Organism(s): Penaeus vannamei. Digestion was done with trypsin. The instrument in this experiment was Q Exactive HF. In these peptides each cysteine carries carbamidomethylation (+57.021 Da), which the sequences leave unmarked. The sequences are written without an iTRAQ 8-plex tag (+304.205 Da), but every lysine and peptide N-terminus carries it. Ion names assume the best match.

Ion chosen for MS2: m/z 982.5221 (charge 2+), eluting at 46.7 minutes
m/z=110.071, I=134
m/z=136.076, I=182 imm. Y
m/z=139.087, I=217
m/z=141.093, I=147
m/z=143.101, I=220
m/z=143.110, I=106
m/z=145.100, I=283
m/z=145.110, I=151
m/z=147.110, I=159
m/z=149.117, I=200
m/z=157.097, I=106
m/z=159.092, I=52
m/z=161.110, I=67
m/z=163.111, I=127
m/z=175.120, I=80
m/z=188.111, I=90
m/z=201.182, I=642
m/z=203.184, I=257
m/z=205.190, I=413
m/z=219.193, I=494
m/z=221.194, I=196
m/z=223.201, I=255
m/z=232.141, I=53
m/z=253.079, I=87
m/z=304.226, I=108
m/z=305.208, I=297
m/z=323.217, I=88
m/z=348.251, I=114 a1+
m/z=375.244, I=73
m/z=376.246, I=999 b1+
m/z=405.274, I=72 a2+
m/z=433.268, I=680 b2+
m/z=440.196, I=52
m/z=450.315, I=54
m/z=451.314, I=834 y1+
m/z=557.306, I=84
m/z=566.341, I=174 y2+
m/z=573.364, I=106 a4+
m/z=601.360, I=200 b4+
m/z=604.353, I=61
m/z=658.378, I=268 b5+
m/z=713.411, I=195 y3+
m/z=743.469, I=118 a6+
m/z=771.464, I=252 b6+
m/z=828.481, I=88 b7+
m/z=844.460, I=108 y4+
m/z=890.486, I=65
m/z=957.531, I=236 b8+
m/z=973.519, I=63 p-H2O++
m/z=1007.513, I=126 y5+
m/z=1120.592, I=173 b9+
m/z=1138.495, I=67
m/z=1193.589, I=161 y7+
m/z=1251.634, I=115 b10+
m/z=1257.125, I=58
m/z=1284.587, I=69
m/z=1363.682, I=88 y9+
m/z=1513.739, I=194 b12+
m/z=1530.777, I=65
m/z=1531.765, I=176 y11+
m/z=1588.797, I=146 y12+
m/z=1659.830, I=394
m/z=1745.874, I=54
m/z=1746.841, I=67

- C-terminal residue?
  K, that is, lysine.

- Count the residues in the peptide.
  13 residues.

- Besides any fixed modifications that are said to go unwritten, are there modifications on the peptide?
  No, none.

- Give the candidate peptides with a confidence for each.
  1. AGPAGLGEYMFDK 99%

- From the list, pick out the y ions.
  y1, y2, y3, y4, y5, y7, y9, y11 and y12.

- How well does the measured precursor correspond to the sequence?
  With a calculated m/z of 982.5240, the error comes to -1.9 ppm.

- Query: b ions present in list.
  b1, b2, b4, b5, b6, b7, b8, b9, b10 and b12.